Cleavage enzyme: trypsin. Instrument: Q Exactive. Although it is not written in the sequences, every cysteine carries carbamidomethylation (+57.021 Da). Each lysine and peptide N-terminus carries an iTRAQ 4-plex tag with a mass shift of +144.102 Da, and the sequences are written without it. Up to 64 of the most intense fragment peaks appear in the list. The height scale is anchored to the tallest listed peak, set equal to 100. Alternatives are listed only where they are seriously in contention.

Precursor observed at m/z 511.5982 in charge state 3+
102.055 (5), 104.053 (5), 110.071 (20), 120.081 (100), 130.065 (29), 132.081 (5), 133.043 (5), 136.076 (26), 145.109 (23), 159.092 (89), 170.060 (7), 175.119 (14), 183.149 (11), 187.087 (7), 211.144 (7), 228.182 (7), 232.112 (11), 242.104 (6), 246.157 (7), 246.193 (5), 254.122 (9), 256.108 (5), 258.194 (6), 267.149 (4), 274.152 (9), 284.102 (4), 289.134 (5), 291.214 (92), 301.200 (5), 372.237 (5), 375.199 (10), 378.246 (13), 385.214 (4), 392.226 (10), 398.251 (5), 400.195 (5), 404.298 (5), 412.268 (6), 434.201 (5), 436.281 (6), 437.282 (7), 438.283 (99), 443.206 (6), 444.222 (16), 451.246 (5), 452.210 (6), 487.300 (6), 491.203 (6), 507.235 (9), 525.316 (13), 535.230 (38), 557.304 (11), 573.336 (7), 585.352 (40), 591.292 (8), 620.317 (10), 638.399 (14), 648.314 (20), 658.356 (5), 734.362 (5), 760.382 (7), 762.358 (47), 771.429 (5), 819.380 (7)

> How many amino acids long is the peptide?
9 residues long.

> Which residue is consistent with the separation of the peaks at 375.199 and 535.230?
The spacing of 160.031 matches cysteine (C) with carbamidomethylation, whose residue mass is 160.031.

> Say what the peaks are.
Imm-E 102.055 | Imm-F 120.081 | Imm-C(cam) 133.043 | tag ion 145.109 | Imm-W 159.092 | a1 246.157 | b1 274.152 | y1 291.214 | b2 375.199 | y2 438.283 | a3 507.235 | b3 535.230 | y3 585.352 | a4 620.317 | b4 648.314 | a5 734.362 | b5 762.358 | y4 771.429

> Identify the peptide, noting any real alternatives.
1. ETCLNWFFK [0.99]

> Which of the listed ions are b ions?
b1, b2, b3, b4 and b5.